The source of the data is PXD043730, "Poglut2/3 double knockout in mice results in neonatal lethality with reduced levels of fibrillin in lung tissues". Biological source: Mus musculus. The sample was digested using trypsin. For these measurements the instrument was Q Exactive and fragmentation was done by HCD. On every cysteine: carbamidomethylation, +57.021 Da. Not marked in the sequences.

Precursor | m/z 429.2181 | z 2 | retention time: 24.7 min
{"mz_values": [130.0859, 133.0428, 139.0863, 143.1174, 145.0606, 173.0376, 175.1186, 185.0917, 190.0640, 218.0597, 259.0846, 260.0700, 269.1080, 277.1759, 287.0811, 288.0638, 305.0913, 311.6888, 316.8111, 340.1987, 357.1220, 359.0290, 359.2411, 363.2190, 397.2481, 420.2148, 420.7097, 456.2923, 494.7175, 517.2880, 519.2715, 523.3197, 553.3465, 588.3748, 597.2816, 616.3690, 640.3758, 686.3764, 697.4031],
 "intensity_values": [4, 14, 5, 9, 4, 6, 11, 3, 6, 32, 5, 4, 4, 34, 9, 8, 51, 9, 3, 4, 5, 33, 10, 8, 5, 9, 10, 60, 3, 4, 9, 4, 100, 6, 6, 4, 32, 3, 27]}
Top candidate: CGSPPALR (prob. 99%)
Modifications: only the fixed ones; Formula: C35H60N12O11S; Calculated mass: 856.4225 Da; Bond coverage: 6 of 7; Measured neutral mass: 856.422 Da; Order not shown by the fragments: A6-L7
Explained peaks:
133.0428 → a1
145.0606 → int GS
175.1186 → y1
185.0917 → int SP
190.0640 → a2
218.0597 → b2
277.1759 → y5²⁺
287.0811 → b3-H2O
305.0913 → b3
311.6888 → y6-H2O²⁺
340.1987 → y7-H2O²⁺
359.2411 → y3
420.2148 → precursor-H2O²⁺
420.7097 → precursor-NH3²⁺
456.2923 → y4
553.3465 → y5
640.3758 → y6
697.4031 → y7